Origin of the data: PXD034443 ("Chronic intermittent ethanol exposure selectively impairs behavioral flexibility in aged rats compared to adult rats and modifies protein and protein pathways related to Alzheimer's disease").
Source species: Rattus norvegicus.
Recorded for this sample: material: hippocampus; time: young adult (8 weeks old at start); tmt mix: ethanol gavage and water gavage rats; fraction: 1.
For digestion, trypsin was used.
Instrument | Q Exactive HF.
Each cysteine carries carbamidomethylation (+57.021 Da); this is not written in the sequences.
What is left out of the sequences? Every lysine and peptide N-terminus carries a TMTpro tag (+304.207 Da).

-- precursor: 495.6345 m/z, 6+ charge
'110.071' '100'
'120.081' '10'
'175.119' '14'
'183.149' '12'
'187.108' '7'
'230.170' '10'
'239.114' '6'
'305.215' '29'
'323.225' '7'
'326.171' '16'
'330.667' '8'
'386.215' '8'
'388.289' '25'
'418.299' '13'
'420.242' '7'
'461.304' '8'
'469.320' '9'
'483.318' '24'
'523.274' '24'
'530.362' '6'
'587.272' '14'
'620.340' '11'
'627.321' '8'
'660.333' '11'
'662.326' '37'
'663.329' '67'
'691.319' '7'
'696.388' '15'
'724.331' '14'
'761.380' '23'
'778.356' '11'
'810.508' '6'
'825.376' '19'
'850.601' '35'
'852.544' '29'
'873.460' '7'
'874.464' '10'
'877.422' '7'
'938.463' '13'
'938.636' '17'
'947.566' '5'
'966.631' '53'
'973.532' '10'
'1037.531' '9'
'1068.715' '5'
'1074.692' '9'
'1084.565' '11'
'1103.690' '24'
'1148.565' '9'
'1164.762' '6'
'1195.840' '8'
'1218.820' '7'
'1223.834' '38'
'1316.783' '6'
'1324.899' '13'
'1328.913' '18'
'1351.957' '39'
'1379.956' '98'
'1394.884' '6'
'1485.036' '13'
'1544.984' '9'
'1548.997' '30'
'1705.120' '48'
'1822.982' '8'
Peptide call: LKPKPIDVQVITHHM[+15.9949]QR 0.80; IKPKPVEVQVITHHM[+15.9949]QR 0.15
Fragment matches under the best match: imm. H (110.071) | b4 (1379.956) | b9++ (966.631) | b7 (1705.120) | a4 (1351.957) | b2 (850.601) | tag ion (305.215) | y4-CH4SO (523.274) | y6-CH4SO (761.380) | y6 (825.376) | internal PID (326.171) | y1 (175.119) | y4 (587.272) | y5 (724.331) | b1 (418.299) | y7 (938.463) | y5-CH4SO (660.333) | y8-CH4SO (973.532) | y7-CH4SO (874.464) | y8 (1037.531) | y9-NH3 (1148.565) | y3-CH4SO (386.215)